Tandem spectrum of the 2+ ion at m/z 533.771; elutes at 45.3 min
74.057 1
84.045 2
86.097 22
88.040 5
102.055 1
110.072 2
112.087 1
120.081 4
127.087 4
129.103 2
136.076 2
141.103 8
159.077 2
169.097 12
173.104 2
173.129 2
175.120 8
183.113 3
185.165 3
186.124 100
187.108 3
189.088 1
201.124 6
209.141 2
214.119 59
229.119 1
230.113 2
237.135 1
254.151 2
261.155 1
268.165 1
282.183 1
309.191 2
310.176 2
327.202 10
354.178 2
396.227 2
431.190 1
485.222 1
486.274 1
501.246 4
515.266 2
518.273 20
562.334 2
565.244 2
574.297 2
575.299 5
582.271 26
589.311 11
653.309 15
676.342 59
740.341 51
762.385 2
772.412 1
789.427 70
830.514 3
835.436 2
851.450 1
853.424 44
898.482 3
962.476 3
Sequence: NVISAPYM(+15.99)R
Confidence in the match: 99%
Other contenders: none close
PTMs: oxidation on M8
Calculated monoisotopic mass: 1065.5277 Da
Share of listed intensity explained: 87%
Backbone bonds with an ion: 6 of 8
Precursor neutral mass: 1065.527 Da
Stretches of unproven order: N1-V2, Y7-M8
Ion assignments: imm(L/I) = 86.10, imm(R-NH3) = 112.09, imm(Y) = 136.08, internal-AP-CO = 141.10, internal-SA = 159.08, internal-AP = 169.10, internal-IS-CO = 173.13, y1 = 175.12, internal-IS-H2O = 183.11, a2 = 186.12, internal-IS = 201.12, b2 = 214.12, b3-H2O = 309.19, b3-NH3 = 310.18, b3 = 327.20, b4-H2O = 396.23, y3 = 485.22, y4-CH4SO = 518.27, y4-NH3 = 565.24, y4 = 582.27, y5-CH4SO = 589.31, y5 = 653.31, y6-CH4SO = 676.34, y6 = 740.34, y7-CH4SO = 789.43, y7 = 853.42

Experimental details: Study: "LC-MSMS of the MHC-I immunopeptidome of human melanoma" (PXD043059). Material from Homo sapiens was analysed. The sample: extract: MHC class I immunoprecipitated peptides. Enzyme field: none; sample not digested. Mass spectrometer used: orbitrap.